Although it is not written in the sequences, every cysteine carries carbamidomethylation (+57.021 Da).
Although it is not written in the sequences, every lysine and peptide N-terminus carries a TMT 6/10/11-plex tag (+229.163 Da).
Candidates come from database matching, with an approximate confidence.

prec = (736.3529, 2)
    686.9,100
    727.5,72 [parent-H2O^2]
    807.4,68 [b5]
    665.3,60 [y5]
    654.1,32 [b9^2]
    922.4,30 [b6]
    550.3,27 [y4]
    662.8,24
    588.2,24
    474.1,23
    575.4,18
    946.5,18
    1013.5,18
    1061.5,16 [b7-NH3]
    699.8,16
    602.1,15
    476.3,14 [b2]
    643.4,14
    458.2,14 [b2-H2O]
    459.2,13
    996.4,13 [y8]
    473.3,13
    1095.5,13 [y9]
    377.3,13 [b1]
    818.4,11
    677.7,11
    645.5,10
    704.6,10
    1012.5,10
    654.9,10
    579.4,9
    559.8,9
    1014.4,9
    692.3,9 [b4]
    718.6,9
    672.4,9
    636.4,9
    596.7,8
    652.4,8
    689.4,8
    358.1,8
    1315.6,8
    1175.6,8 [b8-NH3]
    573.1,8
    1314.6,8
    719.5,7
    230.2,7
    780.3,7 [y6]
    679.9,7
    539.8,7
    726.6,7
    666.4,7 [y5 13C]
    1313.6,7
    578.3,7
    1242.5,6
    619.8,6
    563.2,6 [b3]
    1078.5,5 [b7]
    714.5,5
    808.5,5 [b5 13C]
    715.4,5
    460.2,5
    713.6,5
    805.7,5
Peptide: FVSEDDRNNF
Est. probability: 99%
Modifications: only the fixed ones; Elemental formula: C61[13C]4H95N16[15N]O22; Precursor mass error: -2.0 ppm; Explained intensity: 43%; Bond coverage: 8 of 9; Protein: Heat shock 70 kDa protein 4 (Hspa4, O88600); Position in protein: 639-648; Termini: one end was not made by the enzyme; Residues the ladder does not order: none

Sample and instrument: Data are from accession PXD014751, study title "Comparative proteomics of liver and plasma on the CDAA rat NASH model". The sample was taken from Rattus norvegicus. Conditions of this sample: strain: Han Wistar (RjHan:WI); time: 12 weeks on diet; diet: CDAA and CSAA animals mixed in one TMT plex. Digestion of the proteins employed trypsin. Which instrument and fragmentation? Orbitrap Fusion Lumos and CID. MS2 resolution: low (0.5 m/z tolerance).